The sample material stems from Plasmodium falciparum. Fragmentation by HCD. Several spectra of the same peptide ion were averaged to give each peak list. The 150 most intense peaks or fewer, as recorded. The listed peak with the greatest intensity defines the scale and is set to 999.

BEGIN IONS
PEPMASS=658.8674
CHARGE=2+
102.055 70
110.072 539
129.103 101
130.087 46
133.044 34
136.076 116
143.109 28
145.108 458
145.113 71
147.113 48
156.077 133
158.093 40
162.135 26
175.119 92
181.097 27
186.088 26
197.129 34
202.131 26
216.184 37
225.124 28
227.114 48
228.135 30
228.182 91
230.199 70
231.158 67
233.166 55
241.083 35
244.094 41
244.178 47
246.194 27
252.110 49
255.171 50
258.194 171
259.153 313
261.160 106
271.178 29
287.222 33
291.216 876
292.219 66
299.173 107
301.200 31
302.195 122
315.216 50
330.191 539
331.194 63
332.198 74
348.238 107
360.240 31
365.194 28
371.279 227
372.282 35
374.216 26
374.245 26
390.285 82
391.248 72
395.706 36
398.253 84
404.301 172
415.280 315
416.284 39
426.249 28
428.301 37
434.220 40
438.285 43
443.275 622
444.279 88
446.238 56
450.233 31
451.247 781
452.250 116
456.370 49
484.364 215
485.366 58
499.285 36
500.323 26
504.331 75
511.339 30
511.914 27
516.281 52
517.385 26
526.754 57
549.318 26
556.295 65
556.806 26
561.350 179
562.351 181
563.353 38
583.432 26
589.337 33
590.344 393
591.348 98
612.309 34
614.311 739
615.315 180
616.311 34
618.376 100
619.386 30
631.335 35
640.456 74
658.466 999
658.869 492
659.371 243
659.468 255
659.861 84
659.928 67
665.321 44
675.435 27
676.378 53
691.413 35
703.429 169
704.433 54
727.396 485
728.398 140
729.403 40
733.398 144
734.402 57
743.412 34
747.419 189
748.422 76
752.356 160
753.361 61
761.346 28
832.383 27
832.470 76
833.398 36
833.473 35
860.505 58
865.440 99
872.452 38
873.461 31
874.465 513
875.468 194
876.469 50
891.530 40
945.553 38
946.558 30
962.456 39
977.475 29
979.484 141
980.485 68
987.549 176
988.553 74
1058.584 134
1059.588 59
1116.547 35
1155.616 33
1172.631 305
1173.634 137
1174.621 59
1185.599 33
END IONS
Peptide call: [+144.1021]-NALFLYC[+57.0215]K[+144.1021] (0.99)
Mods: an iTRAQ 4-plex tag on the N-terminus, carbamidomethylation on C7 and an iTRAQ 4-plex tag on K8
Chemical formula: C56[13C]6H97N13[15N]2O14S
Backbone bonds with an ion: 7 of 7
Fragment annotation: 291.216 -> y1, 451.247 -> y2, 614.311 -> y3, 443.275 -> b3, 330.191 -> b2, 874.465 -> y5, 658.869 -> precursor^2, 727.396 -> y4, 145.108 -> cleaved tag, 590.344 -> b4, 415.280 -> a3, 259.153 -> b1, 659.371 -> precursor^2+i, 875.468 -> y5+i, 562.351 -> a4, 615.315 -> y3+i, 987.549 -> y6, 703.429 -> b5, 728.398 -> y4+i, 1058.584 -> y7, 302.195 -> a2, 136.076 -> Y immonium, 452.250 -> y2+i, 261.160 -> int. LF, 591.348 -> b4+i, 444.279 -> b3+i, 988.553 -> y6+i, 332.198 -> int. ALF, 231.158 -> a1, 292.219 -> y1+i, 331.194 -> b2+i, 1059.588 -> y7+i, 233.166 -> int. LF-28, 704.433 -> b5+i, 876.469 -> y5+2i, 729.403 -> y4+2i, 434.220 -> y2-17, 416.284 -> a3+i, 563.353 -> a4+i, 133.044 -> C(cam) immonium, 616.311 -> y3+2i, 426.249 -> b3-17, 675.435 -> a5, 374.245 -> int. LFL